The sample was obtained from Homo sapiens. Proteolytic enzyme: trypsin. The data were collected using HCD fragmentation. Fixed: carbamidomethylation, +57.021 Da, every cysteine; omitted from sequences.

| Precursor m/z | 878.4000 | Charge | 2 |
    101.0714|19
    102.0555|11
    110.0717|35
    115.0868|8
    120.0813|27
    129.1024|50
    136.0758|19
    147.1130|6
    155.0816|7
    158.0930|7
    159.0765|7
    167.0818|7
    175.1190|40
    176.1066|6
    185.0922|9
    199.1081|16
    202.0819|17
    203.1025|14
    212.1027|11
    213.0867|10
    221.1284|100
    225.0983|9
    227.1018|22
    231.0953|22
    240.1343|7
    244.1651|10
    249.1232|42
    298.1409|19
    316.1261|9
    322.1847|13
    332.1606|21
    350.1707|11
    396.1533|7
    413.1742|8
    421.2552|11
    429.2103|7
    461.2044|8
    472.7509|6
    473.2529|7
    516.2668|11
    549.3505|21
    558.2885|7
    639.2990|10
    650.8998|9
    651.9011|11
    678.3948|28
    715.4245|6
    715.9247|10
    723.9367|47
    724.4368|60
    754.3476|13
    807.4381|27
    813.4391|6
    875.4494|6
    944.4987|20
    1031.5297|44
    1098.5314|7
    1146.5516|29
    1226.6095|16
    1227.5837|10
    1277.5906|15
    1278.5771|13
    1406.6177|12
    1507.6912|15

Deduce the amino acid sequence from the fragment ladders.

The precursor, m/z 878.4000 with charge state 2+, has neutral mass 1754.785 Da.

y ladder from the C-terminus, baseline water + proton = 19.018:
y1 175.1190: +156.1012 = R
y2 322.1847: +147.0657 = F
y3 421.2552: +99.0705 = V
y4 549.3505: +128.0953 = K
y5 678.3948: +129.0443 = E
y6 807.4381: +129.0433 = E
y7 944.4987: +137.0606 = H
y8 1031.5297: +87.0310 = S
y9 1146.5516: +115.0219 = D
y10 1277.5906: +131.0390 = M
y11 1406.6177: +129.0271 = E
Between the last y ion and the whole peptide (MH+): 349.18 = an unresolved gap

b series, N-terminal end first, starting from the mass of a proton (1.007):
b2 249.1232: +248.1159 = a gap, perhaps F + T
b3 350.1707: +101.0475 = T

These steps get as far as <gap 248.1159>TEMDSHEEKVFR, leaving the gaps open.

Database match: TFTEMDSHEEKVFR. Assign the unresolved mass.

248.1159: TF, 248.116 by calculation
The peptide's calculated mass is 1754.793 Da.

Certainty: high, 90%
Annotated peaks: y1 at 175.1190, y2 at 322.1847, y3 at 421.2552, y4 at 549.3505, y5 at 678.3948, y6 at 807.4381, y7 at 944.4987, y7 2+ at 472.7509, y8 at 1031.5297, y8 2+ at 516.2668, y9 at 1146.5516, y10 at 1277.5906, y10 2+ at 639.2990, y11 at 1406.6177, y12 at 1507.6912, y12 2+ at 754.3476, b2 at 249.1232, b3 at 350.1707, y1-NH3 at 158.0930, b3-H2O at 332.1606, b4-H2O at 461.2044, a2 at 221.1284, TE-CO internal at 203.1025, TE-H2O internal at 213.0867, SH internal at 225.0983, TE internal at 231.0953, HEE internal at 396.1533, immonium E at 102.0555, immonium H at 110.0717, immonium F at 120.0813, y7 2+ iso1 at 473.2529